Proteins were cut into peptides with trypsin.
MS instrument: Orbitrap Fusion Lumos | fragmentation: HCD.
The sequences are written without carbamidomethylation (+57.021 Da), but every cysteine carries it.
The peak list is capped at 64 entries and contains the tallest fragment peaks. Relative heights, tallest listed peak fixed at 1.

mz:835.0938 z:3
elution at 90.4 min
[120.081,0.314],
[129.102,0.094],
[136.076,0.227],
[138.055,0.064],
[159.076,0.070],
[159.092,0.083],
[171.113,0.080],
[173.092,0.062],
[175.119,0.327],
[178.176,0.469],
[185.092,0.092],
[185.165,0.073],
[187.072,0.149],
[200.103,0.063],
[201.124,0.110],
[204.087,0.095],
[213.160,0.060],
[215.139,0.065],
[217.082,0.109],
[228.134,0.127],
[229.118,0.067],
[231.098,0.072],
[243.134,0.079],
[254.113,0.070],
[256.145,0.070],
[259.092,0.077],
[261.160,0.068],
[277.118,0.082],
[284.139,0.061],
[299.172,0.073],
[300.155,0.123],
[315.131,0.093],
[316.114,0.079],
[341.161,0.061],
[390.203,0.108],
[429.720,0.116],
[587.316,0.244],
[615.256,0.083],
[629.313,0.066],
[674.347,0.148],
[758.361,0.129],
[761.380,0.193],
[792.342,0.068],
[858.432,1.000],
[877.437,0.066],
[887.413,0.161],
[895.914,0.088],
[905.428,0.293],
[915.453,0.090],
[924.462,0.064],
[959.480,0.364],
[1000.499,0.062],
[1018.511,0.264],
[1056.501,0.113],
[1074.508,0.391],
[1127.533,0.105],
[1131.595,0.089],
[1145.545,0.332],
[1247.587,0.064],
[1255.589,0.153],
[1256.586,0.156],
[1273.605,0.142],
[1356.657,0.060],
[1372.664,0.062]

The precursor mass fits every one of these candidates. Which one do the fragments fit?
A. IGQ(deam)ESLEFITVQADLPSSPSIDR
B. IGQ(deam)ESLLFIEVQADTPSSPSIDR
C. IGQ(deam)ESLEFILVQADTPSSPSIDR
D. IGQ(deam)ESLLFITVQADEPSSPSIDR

IGQ(deam)ESLEFILVQADTPSSPSIDR, candidate C.

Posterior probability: 95%
Peak identities:
| m/z | ion |
|---|---|
| 858.43 | y(8) |
| 1074.51 | y(10) |
| 959.48 | y(9) |
| 1145.55 | y(11) |
| 175.12 | y(1) |
| 120.08 | immonium F |
| 905.43 | b(8) |
| 1018.51 | b(9) |
| 587.32 | y(5) |
| 761.38 | y(7) |
| 887.41 | b(8)-H2O |
| 1256.59 | y(12)-NH3 |
| 1255.59 | y(12)-H2O |
| 187.07 | int GQ(deam) |
| 674.35 | y(6) |
| 1273.61 | y(12) |
| 758.36 | b(7) |
| 228.13 | int VQ |
| 300.16 | b(3) |
| 429.72 | y(8)^2+ |
| 1056.50 | y(10)-H2O |
| 201.12 | int SL |
| 217.08 | int ES |
| 390.20 | int LEF |
| 1127.53 | y(11)-H2O |
| 315.13 | int QAD |
| 185.09 | int PS |
| 1131.60 | b(10) |
| 277.12 | int EF |
| 171.11 | b(2) |
| 243.13 | int LE |
| 316.11 | int GQ(deam)E |
| 259.09 | int Q(deam)E |
| 299.17 | int VQA |
| 185.17 | int LV-CO |
| 231.10 | int Q(deam)E-CO |
| 159.08 | int GQ(deam)-CO |
| 261.16 | int FI |
| 229.12 | int ID |
| 629.31 | b(6) |
| 877.44 | a(8) |
| 215.14 | int LE-CO |
| 200.10 | int QA |
| 1372.66 | y(13) |
| 1000.50 | b(9)-H2O |
| 213.16 | int LV |